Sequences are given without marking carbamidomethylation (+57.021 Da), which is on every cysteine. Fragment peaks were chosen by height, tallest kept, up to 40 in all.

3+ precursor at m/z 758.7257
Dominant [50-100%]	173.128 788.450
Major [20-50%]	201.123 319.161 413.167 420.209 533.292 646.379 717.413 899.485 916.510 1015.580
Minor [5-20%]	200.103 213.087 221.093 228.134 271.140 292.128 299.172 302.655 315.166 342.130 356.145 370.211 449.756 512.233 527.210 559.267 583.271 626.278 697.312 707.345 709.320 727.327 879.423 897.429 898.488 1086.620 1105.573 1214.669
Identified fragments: 173.128 (a2) | 200.103 (internal QA) | 201.123 (b2) | 213.087 (internal PD) | 221.093 (internal YG) | 228.134 (internal IN) | 271.140 (internal QAA) | 292.128 (internal AYG) | 299.172 (internal AVQ) | 315.166 (b3) | 319.161 (y3) | 342.130 (internal PDE) | 370.211 (internal AAVQ) | 413.167 (internal PDEA) | 420.209 (y4) | 449.756 (y9-H2O²⁺) | 512.233 (internal PDEAV) | 533.292 (y5) | 583.271 (internal PDEAVA) | 646.379 (y6) | 709.320 (b7-H2O) | 717.413 (y7) | 727.327 (b7) | 788.450 (y8) | 879.423 (b9-H2O) | 897.429 (b9) | 899.485 (y9-NH3) | 916.510 (y9) | 1015.580 (y10) | 1086.620 (y11) | 1214.669 (y13)
Possible identities: {"SINPDEAVAYGAAVQAAILTGDK": "99%"}
Mods: none
Matched intensity: 88%
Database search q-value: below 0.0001
Precursor neutral mass: 2273.155 Da
Order taken from the database: S1-I2, P4-A7, V8-A9, G11-A12, G21-K23

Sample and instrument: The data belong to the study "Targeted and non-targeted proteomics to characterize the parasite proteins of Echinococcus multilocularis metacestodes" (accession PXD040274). The material is from Echinococcus multilocularis. Conditions of this sample: material: metacestode vesicle tissue; method: nanoLC C18, Q Exactive, data-dependent label-free. Digestion was done with trypsin. Fragmented by HCD.